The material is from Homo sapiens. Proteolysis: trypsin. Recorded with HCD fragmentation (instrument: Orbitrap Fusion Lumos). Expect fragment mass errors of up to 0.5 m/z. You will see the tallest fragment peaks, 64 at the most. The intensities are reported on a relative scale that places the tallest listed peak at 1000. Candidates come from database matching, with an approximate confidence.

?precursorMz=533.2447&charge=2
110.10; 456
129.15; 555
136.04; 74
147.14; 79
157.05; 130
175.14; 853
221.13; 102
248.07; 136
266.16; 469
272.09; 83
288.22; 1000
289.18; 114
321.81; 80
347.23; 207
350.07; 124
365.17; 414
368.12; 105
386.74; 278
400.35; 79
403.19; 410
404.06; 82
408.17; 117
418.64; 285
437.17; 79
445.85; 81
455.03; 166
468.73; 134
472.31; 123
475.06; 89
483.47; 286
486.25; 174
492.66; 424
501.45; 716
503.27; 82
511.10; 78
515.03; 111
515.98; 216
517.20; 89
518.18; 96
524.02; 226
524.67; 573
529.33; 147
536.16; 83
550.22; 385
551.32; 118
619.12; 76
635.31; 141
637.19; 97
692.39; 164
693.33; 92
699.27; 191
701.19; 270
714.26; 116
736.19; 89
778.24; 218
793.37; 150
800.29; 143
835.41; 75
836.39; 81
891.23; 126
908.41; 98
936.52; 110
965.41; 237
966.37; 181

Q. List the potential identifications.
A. HKVC(+47.98)M(+15.99)DLR
Reliability: probable
Runners-up: none in contention

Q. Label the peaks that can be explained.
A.
288.22	y_2
175.14	y_1
524.67	precursor-H2O^2+
266.16	b_2
365.17	b_3
403.19	y_3
550.22	y_4
701.19	y_5
778.24	b_6
347.23	b_3-H2O
800.29	y_6
248.07	b_2-H2O
157.05	y_1-H2O
891.23	b_7
551.32	y_4 isotope
404.06	y_3 isotope
437.17	b_7-H2O^2+